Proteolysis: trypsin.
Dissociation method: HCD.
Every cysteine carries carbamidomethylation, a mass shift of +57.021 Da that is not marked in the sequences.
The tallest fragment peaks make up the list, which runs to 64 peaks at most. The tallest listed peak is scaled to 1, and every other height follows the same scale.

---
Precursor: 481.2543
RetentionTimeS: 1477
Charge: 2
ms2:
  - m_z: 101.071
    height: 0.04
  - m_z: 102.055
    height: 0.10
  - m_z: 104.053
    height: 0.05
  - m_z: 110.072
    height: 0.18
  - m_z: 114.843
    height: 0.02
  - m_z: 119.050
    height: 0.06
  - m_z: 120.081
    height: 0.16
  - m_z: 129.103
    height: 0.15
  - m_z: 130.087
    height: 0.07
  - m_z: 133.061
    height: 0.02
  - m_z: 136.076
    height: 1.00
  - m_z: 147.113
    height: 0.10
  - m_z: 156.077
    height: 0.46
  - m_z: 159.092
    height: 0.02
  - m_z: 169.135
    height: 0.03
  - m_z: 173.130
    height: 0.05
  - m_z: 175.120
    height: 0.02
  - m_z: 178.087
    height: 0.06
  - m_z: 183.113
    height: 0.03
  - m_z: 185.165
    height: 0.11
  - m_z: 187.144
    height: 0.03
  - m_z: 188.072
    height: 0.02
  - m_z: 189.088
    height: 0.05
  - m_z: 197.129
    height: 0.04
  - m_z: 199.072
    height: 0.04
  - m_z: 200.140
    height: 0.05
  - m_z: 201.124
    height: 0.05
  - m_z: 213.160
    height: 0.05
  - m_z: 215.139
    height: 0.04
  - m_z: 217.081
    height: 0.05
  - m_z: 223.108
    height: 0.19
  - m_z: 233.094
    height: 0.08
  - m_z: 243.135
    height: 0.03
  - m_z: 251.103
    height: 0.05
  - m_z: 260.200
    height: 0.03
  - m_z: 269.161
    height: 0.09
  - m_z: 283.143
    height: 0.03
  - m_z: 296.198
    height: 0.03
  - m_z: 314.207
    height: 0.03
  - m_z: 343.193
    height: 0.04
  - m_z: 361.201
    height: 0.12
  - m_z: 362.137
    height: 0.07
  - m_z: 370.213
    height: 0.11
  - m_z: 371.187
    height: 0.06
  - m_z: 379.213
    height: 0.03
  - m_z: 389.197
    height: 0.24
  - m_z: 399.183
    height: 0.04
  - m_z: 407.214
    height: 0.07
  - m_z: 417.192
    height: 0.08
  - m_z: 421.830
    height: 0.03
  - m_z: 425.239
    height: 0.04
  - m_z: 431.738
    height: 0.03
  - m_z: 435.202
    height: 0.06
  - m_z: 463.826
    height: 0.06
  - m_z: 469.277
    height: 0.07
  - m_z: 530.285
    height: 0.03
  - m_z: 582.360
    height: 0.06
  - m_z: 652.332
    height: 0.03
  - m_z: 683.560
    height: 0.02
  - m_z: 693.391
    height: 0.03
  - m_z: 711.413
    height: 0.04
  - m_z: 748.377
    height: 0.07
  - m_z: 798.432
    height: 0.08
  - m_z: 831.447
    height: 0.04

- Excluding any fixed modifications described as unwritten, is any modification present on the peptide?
  Nope.

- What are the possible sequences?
  YSEIVTIH - 0.99

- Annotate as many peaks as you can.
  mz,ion
156.08,y1 +H
269.16,y2 +I
370.21,y3 +T
469.28,y4 +V
582.36,y5 +I
711.41,y6 +E
798.43,y7 +S
251.10,b2 +YS
693.39,y6-18
233.09,b2-18
362.14,b3-18
223.11,a2
173.13,internal VT-28
183.11,internal VT-18
185.17,internal IV-28
187.14,internal TI-28
189.09,internal SE-28
197.13,internal TI-18
199.07,internal SE-18
201.12,internal VT
213.16,internal IV
215.14,internal TI
217.08,internal SE
243.14,internal EI
296.20,internal IVT-18
314.21,internal IVT
102.06,E immonium
110.07,H immonium
136.08,Y immonium

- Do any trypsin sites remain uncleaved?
  No missed cleavages.

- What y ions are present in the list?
  y1, y2, y3, y4, y5, y6 and y7.